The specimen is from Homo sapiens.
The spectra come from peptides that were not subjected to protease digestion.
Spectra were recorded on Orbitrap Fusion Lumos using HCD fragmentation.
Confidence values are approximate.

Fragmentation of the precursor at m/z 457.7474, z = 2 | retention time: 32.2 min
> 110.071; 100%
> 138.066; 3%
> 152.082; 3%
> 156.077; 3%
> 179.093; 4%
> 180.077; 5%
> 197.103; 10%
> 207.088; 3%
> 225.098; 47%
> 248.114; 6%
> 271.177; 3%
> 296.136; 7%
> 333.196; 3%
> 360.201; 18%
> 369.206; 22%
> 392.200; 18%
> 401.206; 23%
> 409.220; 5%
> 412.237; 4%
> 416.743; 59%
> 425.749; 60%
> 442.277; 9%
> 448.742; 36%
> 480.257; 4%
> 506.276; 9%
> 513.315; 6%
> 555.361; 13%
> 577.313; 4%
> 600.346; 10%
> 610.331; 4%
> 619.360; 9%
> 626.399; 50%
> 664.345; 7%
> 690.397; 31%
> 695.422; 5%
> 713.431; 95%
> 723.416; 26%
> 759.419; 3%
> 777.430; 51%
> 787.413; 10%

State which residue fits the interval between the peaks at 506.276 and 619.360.
The spacing of 113.084 matches leucine or isoleucine (L/I), whose residue mass is 113.084.

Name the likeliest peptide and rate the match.
HSALAM(+15.99)RI [high]

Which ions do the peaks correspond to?
110.071 Imm-H, 197.103 a2, 207.088 b2-H2O, 225.098 b2, 271.177 y2-NH3, 296.136 b3, 392.200 b7(2+), 409.220 b4, 425.749 precursor-CH4SO(2+), 442.277 y4-CH4SO, 448.742 precursor-H2O(2+), 480.257 b5, 506.276 y4, 555.361 y5-CH4SO, 619.360 y5, 626.399 y6-CH4SO, 690.397 y6, 713.431 y7-CH4SO, 759.419 y7-H2O, 777.430 y7

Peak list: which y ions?
y4, y5, y6 and y7.

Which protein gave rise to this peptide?
Deoxyribonuclease gamma (DNASE1L3, Q13609), residues 16 to 23.